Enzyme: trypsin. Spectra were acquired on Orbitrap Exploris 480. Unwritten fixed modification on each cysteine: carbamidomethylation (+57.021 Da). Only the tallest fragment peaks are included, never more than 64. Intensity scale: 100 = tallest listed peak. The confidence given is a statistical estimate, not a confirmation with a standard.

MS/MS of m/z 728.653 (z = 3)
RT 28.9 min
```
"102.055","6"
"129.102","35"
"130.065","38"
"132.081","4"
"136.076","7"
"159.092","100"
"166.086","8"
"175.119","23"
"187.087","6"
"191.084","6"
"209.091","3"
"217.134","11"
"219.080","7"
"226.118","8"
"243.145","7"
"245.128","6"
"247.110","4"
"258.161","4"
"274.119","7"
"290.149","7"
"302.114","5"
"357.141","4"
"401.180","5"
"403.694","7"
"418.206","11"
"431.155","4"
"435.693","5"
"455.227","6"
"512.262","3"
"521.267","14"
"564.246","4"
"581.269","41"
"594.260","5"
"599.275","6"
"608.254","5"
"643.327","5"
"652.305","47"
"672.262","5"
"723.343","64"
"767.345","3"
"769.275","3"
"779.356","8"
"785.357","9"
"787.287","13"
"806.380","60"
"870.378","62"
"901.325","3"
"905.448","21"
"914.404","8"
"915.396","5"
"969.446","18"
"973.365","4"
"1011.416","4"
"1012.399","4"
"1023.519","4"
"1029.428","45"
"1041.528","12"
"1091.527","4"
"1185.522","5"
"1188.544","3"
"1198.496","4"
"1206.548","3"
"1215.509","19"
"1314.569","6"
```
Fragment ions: 175.119: y1 +R | 290.149: y2 +D | 418.206: y3 +Q | 581.269: y4 +Y | 652.305: y5 +A | 723.343: y6 +A | 870.378: y7 +M[Oxidation] | 435.693: y7 2+ | 969.446: y8 +V | 243.145: b2 +KN | 455.227: b4 +PD | 599.275: b6 +GS | 785.357: b7 +W | 914.404: b8 +E | 1029.428: b9 +D | 1215.509: b10 +W | 608.254: b10 2+ | 1314.569: b11 +V | 401.180: y3-NH3 | 564.246: y4-NH3 | 806.380: y7-CH4SO | 403.694: y7-CH4SO 2+ | 905.448: y8-CH4SO | 1091.527: y9-CH4SO | 1206.548: y10-CH4SO | 226.118: b2-NH3 | 767.345: b7-H2O | 1011.416: b9-H2O | 1012.399: b9-NH3 | 191.084: M[Oxidation]A-CO internal | 219.080: M[Oxidation]A internal | 247.110: VM[Oxidation] internal | 274.119: SW internal | 302.114: DW internal | 357.141: PDGS internal | 431.155: WED internal | 672.262: PDGSWE internal | 102.055: E immonium | 136.076: Y immonium | 159.092: W immonium
Interpretation: KNPDGSWEDWVM[Oxidation]AAYQDR - 0.99
PTMs: oxidation on M12 | Chemical formula: C95H134N26O32S | Monoisotopic mass: 2182.9378 Da | Share of listed intensity explained: 76% | Cleavages seen: 14 of 17 | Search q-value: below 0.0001 | Neutral mass: 2182.937 Da | Order taken from the database: K1-N2, P3-D4, G5-S6